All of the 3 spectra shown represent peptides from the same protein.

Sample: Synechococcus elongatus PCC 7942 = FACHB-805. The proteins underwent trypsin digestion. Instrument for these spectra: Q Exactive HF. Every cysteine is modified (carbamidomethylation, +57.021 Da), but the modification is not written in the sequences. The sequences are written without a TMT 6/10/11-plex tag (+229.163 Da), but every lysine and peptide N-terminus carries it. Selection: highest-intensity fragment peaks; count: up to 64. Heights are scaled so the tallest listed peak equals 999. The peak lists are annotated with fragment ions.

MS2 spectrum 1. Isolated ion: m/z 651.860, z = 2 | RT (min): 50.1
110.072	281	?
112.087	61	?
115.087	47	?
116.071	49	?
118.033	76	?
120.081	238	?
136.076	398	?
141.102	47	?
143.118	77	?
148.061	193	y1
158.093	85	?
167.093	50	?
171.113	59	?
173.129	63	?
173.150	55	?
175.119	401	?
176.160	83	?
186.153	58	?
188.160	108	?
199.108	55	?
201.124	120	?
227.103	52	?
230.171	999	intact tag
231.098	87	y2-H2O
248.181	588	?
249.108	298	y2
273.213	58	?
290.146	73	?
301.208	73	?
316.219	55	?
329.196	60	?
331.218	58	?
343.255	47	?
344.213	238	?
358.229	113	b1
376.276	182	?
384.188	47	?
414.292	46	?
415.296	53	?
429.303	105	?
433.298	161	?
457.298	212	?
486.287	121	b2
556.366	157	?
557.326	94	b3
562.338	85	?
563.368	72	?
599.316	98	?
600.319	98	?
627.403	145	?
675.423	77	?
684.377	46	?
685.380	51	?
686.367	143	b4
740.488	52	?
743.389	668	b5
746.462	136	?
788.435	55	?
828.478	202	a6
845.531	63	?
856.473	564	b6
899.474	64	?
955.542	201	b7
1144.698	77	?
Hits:
  QQAEGLVVTE (confidence 0.99)
Probable second peptide in the scan: NLVALEGK, 2+, precursor 651.41. Ions: y1 at 376.276, y2 at 433.298, b2 at 457.298, b3 at 556.366, y3 at 562.338, b4 at 627.403, y4 at 675.423, b5 at 740.488, y5 at 746.462, y6 at 845.531

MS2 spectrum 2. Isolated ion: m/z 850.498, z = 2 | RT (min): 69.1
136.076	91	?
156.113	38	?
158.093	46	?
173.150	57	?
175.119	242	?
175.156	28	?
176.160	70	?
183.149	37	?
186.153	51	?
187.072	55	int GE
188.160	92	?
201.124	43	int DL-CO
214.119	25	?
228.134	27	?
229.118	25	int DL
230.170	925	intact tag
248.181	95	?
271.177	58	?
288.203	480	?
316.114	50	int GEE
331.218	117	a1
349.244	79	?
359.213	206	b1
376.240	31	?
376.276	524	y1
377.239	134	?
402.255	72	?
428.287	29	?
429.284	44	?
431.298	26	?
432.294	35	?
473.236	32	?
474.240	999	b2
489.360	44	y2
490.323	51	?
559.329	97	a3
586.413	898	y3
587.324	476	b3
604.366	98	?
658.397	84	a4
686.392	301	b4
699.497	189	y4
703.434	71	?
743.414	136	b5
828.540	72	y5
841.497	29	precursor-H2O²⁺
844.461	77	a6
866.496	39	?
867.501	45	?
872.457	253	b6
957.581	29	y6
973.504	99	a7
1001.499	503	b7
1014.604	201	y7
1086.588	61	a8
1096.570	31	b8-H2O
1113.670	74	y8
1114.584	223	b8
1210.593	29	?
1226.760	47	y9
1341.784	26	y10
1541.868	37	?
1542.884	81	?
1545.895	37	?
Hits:
  EDLVGEELPLK (confidence 0.99)

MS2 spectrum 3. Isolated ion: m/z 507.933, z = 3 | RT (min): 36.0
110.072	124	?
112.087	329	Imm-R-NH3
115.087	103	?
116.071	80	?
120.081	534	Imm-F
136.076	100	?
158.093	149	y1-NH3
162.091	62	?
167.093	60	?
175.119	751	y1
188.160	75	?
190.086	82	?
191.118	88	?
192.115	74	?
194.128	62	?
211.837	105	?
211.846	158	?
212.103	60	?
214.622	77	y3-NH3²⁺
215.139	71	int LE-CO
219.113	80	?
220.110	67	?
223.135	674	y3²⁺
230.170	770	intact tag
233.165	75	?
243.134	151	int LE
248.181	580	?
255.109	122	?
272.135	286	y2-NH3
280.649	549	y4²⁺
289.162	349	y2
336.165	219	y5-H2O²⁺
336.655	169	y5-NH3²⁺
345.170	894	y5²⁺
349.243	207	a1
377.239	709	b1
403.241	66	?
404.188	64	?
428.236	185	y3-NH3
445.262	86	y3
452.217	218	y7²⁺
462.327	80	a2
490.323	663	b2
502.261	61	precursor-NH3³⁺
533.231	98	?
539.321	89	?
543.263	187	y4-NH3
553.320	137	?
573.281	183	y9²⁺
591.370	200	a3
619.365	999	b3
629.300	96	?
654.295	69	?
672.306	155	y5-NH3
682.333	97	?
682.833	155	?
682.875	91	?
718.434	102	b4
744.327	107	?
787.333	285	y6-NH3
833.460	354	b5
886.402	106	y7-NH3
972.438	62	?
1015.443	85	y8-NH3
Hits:
  FLEVDEDRNR (confidence 0.99)

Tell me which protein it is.
Small ribosomal subunit protein bS1 (rpsA, P46228, Synechococcus sp.).

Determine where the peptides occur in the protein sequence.
EDLVGEELPLK (157-167), FLEVDEDRNR (168-177), QQAEGLVVTE (298-307).

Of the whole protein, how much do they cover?
Coverage = 31/307 residues = 10%.